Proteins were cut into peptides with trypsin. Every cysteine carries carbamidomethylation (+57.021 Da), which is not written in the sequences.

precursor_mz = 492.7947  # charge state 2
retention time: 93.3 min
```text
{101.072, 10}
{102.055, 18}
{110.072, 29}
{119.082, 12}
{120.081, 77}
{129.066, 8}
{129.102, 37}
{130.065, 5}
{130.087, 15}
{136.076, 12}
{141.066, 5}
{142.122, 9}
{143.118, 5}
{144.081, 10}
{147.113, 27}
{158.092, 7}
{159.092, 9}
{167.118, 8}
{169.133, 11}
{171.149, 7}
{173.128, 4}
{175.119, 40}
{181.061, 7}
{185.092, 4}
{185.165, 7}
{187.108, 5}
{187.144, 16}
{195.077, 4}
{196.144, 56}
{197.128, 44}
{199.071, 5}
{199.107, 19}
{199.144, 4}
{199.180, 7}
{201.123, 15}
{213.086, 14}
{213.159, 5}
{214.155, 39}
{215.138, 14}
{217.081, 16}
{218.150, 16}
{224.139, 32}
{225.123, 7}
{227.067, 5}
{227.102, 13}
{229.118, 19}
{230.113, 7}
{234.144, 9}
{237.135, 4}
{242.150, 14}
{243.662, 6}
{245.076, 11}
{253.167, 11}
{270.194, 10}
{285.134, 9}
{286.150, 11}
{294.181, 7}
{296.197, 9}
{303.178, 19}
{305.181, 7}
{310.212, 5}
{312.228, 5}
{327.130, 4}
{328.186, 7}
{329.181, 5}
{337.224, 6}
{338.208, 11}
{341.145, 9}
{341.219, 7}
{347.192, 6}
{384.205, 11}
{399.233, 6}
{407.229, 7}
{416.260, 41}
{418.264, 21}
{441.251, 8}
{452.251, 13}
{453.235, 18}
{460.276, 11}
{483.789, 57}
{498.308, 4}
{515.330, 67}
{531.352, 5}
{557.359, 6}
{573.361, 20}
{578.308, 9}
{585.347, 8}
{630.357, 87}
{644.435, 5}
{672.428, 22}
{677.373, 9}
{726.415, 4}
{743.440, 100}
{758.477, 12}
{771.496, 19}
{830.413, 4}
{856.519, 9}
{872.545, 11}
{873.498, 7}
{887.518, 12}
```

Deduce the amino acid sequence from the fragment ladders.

The precursor has m/z 492.7947 and charge 2+, which gives a neutral mass of 983.575 Da.

y ions: C-terminus first, starting mass water plus a proton (19.018):
y1 175.119: +156.101 = R
y2 303.178: +128.059 = Q
y3 416.260: +113.082 = L/I
y4 515.330: +99.070 = V
y5 630.357: +115.027 = D
y6 743.440: +113.083 = L/I
y7 856.519: +113.079 = L/I
From the final y ion to the full peptide (MH+): 128.06 = Q

The spectrum is assigned to QLLDVLQR, calculated mass 983.576 Da. The mass differences alone cannot distinguish L from I.

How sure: 0.99
Annotation:
101.072,a1
158.092,y1-NH3
175.119,y1
214.155,a2
224.139,b2-H2O
225.123,b2-NH3
242.150,b2
286.150,y2-NH3
303.178,y2
328.186,int(LDV)
337.224,b3-H2O
338.208,b3-NH3
341.219,int(VLQ)
399.233,y3-NH3
416.260,y3
452.251,b4-H2O
453.235,b4-NH3
483.789,precursor-H2O^2+
498.308,y4-NH3
515.330,y4
630.357,y5
726.415,y6-NH3
743.440,y6
856.519,y7